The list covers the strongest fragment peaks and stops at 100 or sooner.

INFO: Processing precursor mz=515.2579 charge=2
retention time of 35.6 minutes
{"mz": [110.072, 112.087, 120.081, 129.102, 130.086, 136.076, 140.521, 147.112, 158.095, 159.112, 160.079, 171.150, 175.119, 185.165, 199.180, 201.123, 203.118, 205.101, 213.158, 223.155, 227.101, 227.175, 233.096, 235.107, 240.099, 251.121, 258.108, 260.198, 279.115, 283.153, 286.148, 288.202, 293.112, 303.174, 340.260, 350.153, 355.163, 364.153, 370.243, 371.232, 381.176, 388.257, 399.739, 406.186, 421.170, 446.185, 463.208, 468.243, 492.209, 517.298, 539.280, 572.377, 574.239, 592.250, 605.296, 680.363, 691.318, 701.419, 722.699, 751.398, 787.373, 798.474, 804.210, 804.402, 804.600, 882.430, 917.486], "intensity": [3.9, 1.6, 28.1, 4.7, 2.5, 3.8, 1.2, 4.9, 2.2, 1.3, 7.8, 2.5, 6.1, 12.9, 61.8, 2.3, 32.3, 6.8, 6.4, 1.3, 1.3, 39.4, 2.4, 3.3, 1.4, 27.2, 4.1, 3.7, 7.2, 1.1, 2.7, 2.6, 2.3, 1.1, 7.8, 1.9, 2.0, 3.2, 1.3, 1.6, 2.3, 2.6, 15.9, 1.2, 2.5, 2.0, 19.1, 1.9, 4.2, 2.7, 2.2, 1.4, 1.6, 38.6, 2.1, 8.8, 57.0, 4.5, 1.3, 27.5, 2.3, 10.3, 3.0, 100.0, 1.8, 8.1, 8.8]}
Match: FMAYEQIK (99%)
Modified residues: none; Calculated monoisotopic mass: 1028.5001 Da; Error: +1.1 ppm; Cleavages seen: 7 of 7; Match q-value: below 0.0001; Precursor neutral mass: 1028.501 Da; Order taken from the database: none
Ion assignments: imm(F) 120.081 | y6 751.398 | a2 251.121 | y5 680.363 | y7 882.430 | b2 279.115 | y1 147.112 | y1-H2O 129.102 | internal AYEQ 492.209 | imm(Y) 136.076 | y2 260.198 | internal AYE 364.153 | y4 517.298 | y3 388.257 | y1-NH3 130.086 | internal YEQ 421.170 | b3 350.153 | y3-NH3 371.232 | y3-H2O 370.243

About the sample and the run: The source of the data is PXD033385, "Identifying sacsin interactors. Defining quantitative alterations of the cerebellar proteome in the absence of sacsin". Species listed for the study: Homo sapiens and Mus musculus. Digestion protease: trypsin. Fragmentation used: HCD.